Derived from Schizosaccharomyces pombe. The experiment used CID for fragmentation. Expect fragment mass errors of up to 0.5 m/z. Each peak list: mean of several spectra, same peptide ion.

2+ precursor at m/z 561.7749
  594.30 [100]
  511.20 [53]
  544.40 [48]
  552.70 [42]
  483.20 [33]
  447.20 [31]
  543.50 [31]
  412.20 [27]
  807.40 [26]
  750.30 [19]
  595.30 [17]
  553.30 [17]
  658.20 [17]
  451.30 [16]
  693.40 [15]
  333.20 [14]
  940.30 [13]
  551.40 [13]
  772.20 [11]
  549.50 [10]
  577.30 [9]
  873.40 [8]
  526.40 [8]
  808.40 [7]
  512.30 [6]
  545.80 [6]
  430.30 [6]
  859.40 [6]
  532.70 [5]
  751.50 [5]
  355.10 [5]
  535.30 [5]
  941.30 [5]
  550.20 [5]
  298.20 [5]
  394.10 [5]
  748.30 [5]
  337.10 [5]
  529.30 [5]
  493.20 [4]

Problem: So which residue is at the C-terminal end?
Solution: Residue: lysine (K).

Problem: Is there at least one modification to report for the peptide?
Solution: No, there is none to report.

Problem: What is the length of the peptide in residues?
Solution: Number of residues: 11.

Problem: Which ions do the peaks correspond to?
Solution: {"y3 +SVK": 333.20, "y4 +N": 447.20, "y5 +F": 594.30, "y6 +V": 693.40, "y7 +G": 750.30, "y8 +G": 807.40, "b6": 529.30, "y5-NH3": 577.30, "b4-H2O": 355.10, "b5-H2O": 412.20, "b6-H2O": 511.20, "b7-H2O": 658.20, "b9-H2O": 859.40, "parent-H2O++": 552.70, "b6-H2O 13C": 512.30, "y5 13C": 595.30, "y8 13C": 808.40}

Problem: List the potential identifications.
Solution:
1. EGEGGVFNSVK (99%)

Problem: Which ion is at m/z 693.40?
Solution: m/z 693.40 is due to y6, that is, the last 6 residues (VFNSVK), charge 1+.

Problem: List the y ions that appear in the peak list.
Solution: y3, y4, y5, y6, y7 and y8.